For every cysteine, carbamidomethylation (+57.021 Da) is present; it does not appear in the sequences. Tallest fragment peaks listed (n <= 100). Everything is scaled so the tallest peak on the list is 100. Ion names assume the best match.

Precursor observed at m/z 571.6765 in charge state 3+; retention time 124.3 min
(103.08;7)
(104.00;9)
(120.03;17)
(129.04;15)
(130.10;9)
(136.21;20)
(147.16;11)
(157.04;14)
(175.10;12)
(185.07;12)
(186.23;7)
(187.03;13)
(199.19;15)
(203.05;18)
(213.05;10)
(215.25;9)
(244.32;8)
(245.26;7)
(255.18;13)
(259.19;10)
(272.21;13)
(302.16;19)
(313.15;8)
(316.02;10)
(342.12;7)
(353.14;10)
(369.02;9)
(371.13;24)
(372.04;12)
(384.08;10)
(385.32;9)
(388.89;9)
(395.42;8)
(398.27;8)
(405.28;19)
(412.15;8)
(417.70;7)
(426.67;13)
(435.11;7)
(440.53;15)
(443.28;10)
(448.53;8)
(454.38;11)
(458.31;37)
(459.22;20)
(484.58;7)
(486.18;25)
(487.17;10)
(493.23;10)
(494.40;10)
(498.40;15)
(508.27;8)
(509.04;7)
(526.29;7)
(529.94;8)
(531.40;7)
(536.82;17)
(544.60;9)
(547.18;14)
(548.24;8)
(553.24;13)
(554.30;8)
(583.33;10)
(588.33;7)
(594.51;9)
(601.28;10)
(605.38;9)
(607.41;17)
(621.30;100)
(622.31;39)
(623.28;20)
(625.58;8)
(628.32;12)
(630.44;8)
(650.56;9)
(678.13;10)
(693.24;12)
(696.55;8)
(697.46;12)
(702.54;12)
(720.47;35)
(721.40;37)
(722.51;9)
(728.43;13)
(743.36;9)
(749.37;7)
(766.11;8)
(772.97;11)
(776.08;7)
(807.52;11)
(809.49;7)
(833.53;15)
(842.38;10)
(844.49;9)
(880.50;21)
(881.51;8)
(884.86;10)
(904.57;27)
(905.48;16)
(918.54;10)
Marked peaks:
imm. M: 104.00
imm. Y: 136.21
y1: 175.10
b2-H2O: 185.07
b2: 203.05
y2-NH3: 255.18
y2: 272.21
b3: 302.16
y3: 371.13
b8++: 405.28
y4: 458.31
b5: 486.18
b5 isotope: 487.17
b6: 583.33
y5: 621.30
y5 isotope: 622.31
b12++: 628.32
y6: 720.47
b14++: 721.40
b8: 809.49
y7: 833.53
b9: 880.50
b9 isotope: 881.51
y8: 904.57
y8 isotope: 905.48
Putative peptide: MAVLAPLIALVYSVPR
Confidence in the match: 99%
Elemental formula: C81H137N19O19S | Mass error: +1.0 ppm | Cleavages seen: 12 of 15 | Protein: Thioredoxin-related transmembrane protein 2 (TMX2, Q9Y320) | Position in protein: 1-16 | Organism: Homo sapiens | Observed mass: 1712.008 Da | Residues whose order the peaks leave open: M1-A2, L4-A5

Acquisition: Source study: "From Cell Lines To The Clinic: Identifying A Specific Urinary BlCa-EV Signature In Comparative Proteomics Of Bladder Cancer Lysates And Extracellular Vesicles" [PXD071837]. The specimen is from Homo sapiens. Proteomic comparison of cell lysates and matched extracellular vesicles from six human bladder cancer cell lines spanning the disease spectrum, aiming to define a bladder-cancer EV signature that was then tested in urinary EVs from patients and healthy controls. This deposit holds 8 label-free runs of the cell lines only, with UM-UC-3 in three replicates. Protein cleavage by trypsin. How were the spectra acquired? On Orbitrap Eclipse, using HCD. Fragment m/z values are accurate only to about 0.5.